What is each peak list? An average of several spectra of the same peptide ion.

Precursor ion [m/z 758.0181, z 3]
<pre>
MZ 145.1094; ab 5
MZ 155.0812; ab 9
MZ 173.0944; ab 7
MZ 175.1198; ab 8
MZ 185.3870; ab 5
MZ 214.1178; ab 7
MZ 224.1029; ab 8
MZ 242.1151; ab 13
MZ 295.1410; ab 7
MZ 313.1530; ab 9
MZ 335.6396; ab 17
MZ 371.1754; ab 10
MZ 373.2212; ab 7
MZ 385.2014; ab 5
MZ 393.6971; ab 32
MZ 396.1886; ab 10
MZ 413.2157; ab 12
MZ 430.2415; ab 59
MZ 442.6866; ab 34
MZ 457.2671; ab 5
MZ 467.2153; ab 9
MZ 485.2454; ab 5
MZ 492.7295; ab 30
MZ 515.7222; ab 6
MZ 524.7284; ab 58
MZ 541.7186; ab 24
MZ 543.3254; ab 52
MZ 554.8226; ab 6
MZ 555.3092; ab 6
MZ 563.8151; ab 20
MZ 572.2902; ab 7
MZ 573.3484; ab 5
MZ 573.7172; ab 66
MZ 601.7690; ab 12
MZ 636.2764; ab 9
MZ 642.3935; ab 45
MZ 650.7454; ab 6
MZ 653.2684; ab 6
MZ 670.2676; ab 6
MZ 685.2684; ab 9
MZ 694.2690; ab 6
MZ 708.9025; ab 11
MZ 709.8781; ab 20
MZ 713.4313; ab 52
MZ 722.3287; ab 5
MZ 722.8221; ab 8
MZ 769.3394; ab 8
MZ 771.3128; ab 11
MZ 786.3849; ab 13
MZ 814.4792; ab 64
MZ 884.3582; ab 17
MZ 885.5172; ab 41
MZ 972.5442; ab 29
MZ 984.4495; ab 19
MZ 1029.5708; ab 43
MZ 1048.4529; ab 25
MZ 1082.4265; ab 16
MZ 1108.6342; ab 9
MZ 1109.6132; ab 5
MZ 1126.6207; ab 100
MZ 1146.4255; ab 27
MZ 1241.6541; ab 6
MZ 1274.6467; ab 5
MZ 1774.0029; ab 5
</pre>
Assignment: (+144.10)-S(+79.97)RSDVDM(+15.99)DPGSATAVLGPTR
Estimated confidence: 0.65
Other contenders: (+144.10)-SRS(+79.97)DVDM(+15.99)DPGSATAVLGPTR 0.35
Labelled peaks for the leading candidate: y12 at 1126.6207; b8^2 at 573.7172; y8 at 814.4792; y4 at 430.2415; b8-98^2 at 524.7284; y7 at 713.4313; y5 at 543.3254; y6 at 642.3935; y11 at 1029.5708; y9 at 885.5172; b6^2 at 442.6866; b6-98^2 at 393.6971; y10 at 972.5442; b8 at 1146.4255; b8-98 at 1048.4529; y12^2 at 563.8151; b6 at 884.3582; b4^2 at 335.6396; b8-64 at 1082.4265; b6-98 at 786.3849; int(PGS) at 242.1151; y4-17 at 413.2157; b10-98^2 at 601.7690; b13-18^2 at 771.3128; b7-98^2 at 467.2153; int(PGSA) at 313.1530; b11-18^2 at 685.2684; int(PG) at 155.0812; b5 at 769.3394; y1 at 175.1198; int(PGS-18) at 224.1029; b4-98 at 572.2902; y3 at 373.2212; int(AT) at 173.0944; b4 at 670.2676; b11^2 at 694.2690; y13 at 1241.6541; intact tag at 145.1094; b3-98 at 457.2671

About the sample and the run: Derived from Mus musculus. The data were collected using HCD fragmentation.